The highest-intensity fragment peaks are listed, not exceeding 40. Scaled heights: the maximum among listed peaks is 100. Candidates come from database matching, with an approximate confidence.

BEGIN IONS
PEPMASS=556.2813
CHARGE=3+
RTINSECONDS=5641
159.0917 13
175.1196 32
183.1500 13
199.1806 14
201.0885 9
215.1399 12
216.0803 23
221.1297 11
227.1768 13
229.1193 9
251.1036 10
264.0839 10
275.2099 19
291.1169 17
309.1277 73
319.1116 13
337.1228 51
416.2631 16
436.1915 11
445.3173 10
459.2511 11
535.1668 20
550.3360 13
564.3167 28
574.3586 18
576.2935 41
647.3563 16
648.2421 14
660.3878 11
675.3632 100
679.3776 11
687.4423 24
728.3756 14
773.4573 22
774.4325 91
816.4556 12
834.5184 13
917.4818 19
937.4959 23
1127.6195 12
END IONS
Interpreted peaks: 687.4423 is y6, 535.1668 is b4, 275.2099 is y2, 574.3586 is y5, 648.2421 is b5, 834.5184 is y7, 679.3776 is y12-H2O++, 445.3173 is y4, 264.0839 is a2
Best candidate: C[Carbamidomethyl]MENINAFLEAVKK (prob. 99%)
Modified residues: carbamidomethylation on C1; Calculated mass: 1665.8218 Da; Explained intensity: 16%; Taxon: Bombyx mori; Neutral mass: 1665.822 Da; Residues the ladder does not order: C1-N4, N6-A7, A11-V12

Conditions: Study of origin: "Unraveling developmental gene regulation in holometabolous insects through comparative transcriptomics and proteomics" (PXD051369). The sample material stems from Bombyx mori. The sample: material: whole animal; time: pupa, day 3 post-pupation; stage: pupa. The proteins underwent trypsin digestion. Measured on Orbitrap Exploris 480 (HCD).